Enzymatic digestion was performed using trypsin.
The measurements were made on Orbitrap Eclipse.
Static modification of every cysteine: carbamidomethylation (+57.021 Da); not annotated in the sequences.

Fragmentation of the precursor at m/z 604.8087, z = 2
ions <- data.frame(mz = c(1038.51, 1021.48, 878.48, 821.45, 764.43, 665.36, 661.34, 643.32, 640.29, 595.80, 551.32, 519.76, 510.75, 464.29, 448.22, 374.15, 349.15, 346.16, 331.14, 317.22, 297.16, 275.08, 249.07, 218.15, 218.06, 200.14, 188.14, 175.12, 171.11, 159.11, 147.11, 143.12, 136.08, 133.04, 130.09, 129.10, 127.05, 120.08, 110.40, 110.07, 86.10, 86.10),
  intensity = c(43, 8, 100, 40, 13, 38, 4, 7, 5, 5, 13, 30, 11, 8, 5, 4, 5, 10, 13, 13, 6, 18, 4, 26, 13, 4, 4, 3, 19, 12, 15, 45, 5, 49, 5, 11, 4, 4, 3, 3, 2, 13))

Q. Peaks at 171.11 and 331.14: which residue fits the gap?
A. gap=160.03; residue=cysteine (C) with carbamidomethylation; residue mass=160.03

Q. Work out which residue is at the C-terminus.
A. K = lysine.

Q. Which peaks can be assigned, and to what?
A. y1 (147.11), y2 (218.15), y3 (317.22), y4 (464.29), y5 (551.32), y6 (665.36), y7 (764.43), y8 (821.45), y9 (878.48), y10 (1038.51), y10 2+ (519.76), b2 (171.11), b3 (331.14), y1-H2O (129.10), y1-NH3 (130.09), y2-H2O (200.14), y10-NH3 (1021.48), y10-H2O 2+ (510.75), b7-H2O (640.29), a2 (143.12), precursor-H2O 2+ (595.80), int(CG) (218.06), int(CGG) (275.08), int(NSF) (349.15), int(CGGV) (374.15), int(VNSF) (448.22), immonium L/I (86.10), immonium F (120.08), immonium C(cam) (133.04)

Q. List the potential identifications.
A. GLCGGVNSFVAK
Assignment confidence: 99%
Next best: -

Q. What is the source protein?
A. ATP synthase subunit gamma, mitochondrial (TGME49_231910, A0A125YUH1), residues 115 to 126.